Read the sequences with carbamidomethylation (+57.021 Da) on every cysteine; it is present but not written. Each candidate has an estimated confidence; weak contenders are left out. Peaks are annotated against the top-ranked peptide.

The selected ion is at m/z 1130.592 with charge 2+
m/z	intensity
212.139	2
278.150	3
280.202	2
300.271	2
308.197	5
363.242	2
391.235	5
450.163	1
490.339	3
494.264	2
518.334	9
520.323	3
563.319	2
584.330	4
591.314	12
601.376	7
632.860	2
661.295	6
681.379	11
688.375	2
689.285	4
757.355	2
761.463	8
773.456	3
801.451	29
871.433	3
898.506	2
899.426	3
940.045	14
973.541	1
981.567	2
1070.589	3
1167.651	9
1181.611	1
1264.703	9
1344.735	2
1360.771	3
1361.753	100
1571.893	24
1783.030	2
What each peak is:
y4+ 520.323
y6+ +IQ 761.463
y8+ +PD 973.541
y9+ +P 1070.589
y10+ +P 1167.651
y10++ 584.330
y11+ +P 1264.703
y11++ 632.860
y12+ +P 1361.753
y12++ 681.379
y14+ +PI 1571.893
y17++ +PPL 940.045
b6+ 689.285
b8+ +PI 899.426
y12-NH3+ 1344.735
y18-H3PO4++ 981.567
b6-H3PO4+ 591.314
b7-H3PO4+ 688.375
b8-H3PO4+ 801.451
b9-H3PO4+ 898.506
a6+ 661.295
a8+ 871.433
int(PPL) 308.197
int(PPLPI) 518.334
Ranked matches:
1) AET[+79.9663]PPLPIPPPPPDIQPLER[+6.0201] [0.99]
Mods: phosphorylation on T3 and a heavy SILAC label on R20; Chemical formula: C95[13C]6H161N24O32P; Theoretical neutral mass: 2259.1648 Da; Share of listed intensity explained: 87%; Backbone bonds with an ion: 9 of 19; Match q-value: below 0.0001; Source protein: Homeobox and leucine zipper protein Homez (HOMEZ, Q8IX15); Position in protein: 449-468; Taxon: Homo sapiens; Precursor neutral mass: 2259.169 Da

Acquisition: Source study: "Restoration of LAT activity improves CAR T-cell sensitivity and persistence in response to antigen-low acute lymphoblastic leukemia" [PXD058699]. Sample species: Homo sapiens. Experimental condition: strain: Jurkat (CD22BBz CAR clone) co-incubated with NALM6; material: cells; time: 15 min co-incubation; extract: phosphopeptides (TiO2 and Fe-NTA enrichment); fraction: high pH fraction 5. The peptides result from digestion with trypsin. Instrument: Q Exactive HF-X (fragmentation by HCD).